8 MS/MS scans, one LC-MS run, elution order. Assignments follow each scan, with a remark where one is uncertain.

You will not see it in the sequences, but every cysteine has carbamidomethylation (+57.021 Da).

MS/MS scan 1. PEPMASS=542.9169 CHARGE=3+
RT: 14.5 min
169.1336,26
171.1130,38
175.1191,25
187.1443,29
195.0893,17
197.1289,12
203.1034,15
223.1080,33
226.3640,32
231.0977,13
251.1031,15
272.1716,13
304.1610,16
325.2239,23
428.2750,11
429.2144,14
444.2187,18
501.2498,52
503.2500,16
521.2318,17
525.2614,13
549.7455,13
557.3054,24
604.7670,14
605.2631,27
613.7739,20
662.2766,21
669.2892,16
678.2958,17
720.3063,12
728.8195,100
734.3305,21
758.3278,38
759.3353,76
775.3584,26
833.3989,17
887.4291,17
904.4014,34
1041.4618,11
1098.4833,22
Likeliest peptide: AVTEQGHELS(+27.99)NEER
Confidence: 85%
Runners-up: none close
Modifications: formylation on S10
Molecular formula: C65H103N21O28
Mass error: +0.4 ppm
Species: Homo sapiens
Annotation:
175.1191 → y1
304.1610 → y2
662.2766 → y5
775.3584 → y6
904.4014 → y7
1041.4618 → y8
521.2318 → y8++
1098.4833 → y9
549.7455 → y9++
613.7739 → y10++
678.2958 → y11++
728.8195 → y12++
171.1130 → b2
758.3278 → y6-NH3
604.7670 → y10-H2O++
605.2631 → y10-NH3++
669.2892 → y11-H2O++
720.3063 → y12-NH3++
195.0893 → internal GH
203.1034 → internal TE-CO
231.0977 → internal TE

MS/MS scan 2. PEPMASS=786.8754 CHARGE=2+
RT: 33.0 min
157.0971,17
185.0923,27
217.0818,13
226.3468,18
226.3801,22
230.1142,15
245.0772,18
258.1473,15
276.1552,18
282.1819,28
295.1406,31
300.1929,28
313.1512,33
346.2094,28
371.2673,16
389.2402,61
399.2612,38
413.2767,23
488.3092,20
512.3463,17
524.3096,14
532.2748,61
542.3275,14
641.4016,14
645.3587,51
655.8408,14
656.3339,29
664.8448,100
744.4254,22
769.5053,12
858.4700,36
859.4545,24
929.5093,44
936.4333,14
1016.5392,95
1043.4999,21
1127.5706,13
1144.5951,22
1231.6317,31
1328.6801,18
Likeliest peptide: unidentified

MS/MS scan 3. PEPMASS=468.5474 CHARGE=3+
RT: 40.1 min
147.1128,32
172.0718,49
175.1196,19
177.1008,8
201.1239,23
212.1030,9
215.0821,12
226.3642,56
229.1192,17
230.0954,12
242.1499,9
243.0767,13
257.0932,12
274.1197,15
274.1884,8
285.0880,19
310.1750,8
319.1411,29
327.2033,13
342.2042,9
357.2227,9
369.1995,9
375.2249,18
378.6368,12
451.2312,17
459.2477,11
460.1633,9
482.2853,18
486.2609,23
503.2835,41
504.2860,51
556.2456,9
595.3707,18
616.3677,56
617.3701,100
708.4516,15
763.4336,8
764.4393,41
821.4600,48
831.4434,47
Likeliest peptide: ASFHELYN(+0.98)MYK
Confidence: 30%
Runners-up: none close
Annotation:
147.1128 → y1
310.1750 → y2
556.2456 → y4

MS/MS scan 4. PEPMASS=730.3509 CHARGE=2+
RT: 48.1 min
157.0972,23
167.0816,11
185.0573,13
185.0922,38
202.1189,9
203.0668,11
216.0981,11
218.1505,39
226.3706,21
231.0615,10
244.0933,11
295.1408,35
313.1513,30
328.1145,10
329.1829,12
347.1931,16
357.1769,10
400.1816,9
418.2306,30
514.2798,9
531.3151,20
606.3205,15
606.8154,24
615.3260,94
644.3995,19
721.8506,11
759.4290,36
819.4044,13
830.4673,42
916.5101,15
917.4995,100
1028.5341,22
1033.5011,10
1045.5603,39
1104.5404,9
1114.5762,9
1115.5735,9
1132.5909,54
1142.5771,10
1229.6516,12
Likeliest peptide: DDPSQSAN(+0.98)LLAEAK
Confidence: 99%
Runners-up: none close
Modifications: deamidation on N8
Molecular formula: C60H98N16O26
Mass error: +2.3 ppm
Species: Staphylococcus aureus
Annotation:
218.1505 → y2
347.1931 → y3
418.2306 → y4
531.3151 → y5
644.3995 → y6
759.4290 → y7
830.4673 → y8
917.4995 → y9
1045.5603 → y10
1132.5909 → y11
1229.6516 → y12
615.3260 → y12++
231.0615 → b2
328.1145 → b3
329.1829 → y3-H2O
1028.5341 → y10-NH3
1114.5762 → y11-H2O
1115.5735 → y11-NH3
606.3205 → y12-H2O++
606.8154 → y12-NH3++
203.0668 → a2
157.0972 → internal PS-CO
167.0816 → internal PS-H2O
185.0922 → internal PS
216.0981 → internal SQ
295.1408 → internal PSQ-H2O
313.1513 → internal PSQ
400.1816 → internal PSQS

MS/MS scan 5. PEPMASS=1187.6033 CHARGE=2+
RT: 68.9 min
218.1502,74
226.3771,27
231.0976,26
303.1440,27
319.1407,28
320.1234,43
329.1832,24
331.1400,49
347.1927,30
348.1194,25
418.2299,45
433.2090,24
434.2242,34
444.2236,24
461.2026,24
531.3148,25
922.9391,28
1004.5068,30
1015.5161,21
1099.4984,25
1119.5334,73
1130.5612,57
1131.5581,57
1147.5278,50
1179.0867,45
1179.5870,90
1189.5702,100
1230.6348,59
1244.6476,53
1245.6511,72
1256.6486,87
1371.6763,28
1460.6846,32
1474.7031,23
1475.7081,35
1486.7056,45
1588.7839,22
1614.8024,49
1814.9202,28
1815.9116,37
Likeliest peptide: NGFIQSLKDDPSQS(+27.99)ANLLAEAK
Confidence: 45%
Runners-up: NGFIQSLKDDPS(+27.99)QSANLLAEAK (prob. 35%)
Species: Staphylococcus aureus
Annotation for the leading candidate:
218.1502 → y2
347.1927 → y3
418.2299 → y4
531.3148 → y5
1256.6486 → y12
1371.6763 → y13
1486.7056 → y14
1614.8024 → y15
1814.9202 → y17
319.1407 → b3
329.1832 → y3-H2O
1179.0867 → p-NH3++
1179.5870 → p-NH3++ M+1
1815.9116 → y17 M+1

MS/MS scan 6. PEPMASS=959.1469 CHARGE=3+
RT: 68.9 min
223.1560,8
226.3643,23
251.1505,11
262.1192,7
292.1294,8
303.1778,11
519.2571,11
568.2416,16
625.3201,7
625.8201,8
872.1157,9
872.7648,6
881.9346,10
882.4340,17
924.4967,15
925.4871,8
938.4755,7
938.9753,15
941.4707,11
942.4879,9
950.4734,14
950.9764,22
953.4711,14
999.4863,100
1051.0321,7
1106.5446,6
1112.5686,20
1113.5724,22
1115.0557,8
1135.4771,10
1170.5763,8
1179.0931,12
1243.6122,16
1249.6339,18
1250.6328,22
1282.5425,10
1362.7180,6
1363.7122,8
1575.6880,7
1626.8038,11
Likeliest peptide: FNKEQQN(+0.98)AFYEILHLPNLNEEQR
Confidence: 75%
Runners-up: none close
Annotation:
303.1778 → y2
999.4863 → y8
1112.5686 → y9
1249.6339 → y10
625.3201 → y10++
1362.7180 → y11
1051.0321 → y17++
1115.0557 → y18++
1179.0931 → y19++
1243.6122 → y20++
262.1192 → b2
519.2571 → b4
1626.8038 → b13
882.4340 → b14++
938.9753 → b15++
1106.5446 → y18-NH3++
1170.5763 → y19-NH3++
953.4711 → p-NH3+++
223.1560 → internal LH-CO
251.1505 → internal LH
625.8201 → y10++ M+1
1113.5724 → y9 M+1
1250.6328 → y10 M+1
1363.7122 → y11 M+1

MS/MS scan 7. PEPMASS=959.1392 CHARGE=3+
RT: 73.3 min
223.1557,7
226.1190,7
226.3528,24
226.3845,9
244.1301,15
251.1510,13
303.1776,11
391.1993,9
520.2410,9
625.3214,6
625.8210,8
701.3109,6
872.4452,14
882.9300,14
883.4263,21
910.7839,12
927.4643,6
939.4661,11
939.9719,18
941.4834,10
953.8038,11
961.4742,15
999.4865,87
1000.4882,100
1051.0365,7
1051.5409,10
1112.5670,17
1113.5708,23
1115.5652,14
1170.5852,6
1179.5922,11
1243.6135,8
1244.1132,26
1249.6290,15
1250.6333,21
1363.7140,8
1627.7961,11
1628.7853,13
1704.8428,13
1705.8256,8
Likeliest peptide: FN(+0.98)KEQQNAFYEILHLPNLNEEQR
Confidence: 85%
Runners-up: none close
Modifications: deamidation on N2
Molecular formula: C128H191N35O41
Mass error: +0.7 ppm
Species: Staphylococcus aureus
Annotation:
303.1776 → y2
999.4865 → y8
1112.5670 → y9
1249.6290 → y10
625.3214 → y10++
391.1993 → b3
520.2410 → b4
625.8210 → y10++ M+1
1000.4882 → y8 M+1
1113.5708 → y9 M+1
1250.6333 → y10 M+1

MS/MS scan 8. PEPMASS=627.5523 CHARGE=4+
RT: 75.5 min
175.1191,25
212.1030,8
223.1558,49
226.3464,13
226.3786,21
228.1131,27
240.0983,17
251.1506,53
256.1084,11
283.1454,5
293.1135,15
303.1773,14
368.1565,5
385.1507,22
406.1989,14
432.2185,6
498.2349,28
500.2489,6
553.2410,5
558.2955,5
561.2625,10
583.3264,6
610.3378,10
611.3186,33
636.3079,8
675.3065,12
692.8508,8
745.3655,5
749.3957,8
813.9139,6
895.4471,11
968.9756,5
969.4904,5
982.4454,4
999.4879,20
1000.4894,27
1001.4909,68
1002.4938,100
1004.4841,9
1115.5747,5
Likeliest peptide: no peptide assigned

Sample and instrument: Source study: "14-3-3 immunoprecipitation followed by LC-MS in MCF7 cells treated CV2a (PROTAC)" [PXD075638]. Taxonomy: Homo sapiens. The study tests whether a molecular glue-based PROTAC (CV2a), linking a 14-3-3/ERα stabilizer to a VHL ligand, stabilizes the 14-3-3/ERα complex in cells. MCF7 cells were treated with vehicle (DMSO) or 10 µM CV2a for 6 or 24 h, and endogenous 14-3-3 was immunoprecipitated and its interactors were profiled by label-free LC-MS/MS. The sample: strain: MCF7; material: cells; extract: pan-14-3-3 immunoprecipitation. The protease here was trypsin. Fragmentation: HCD; instrument: Orbitrap Exploris 480.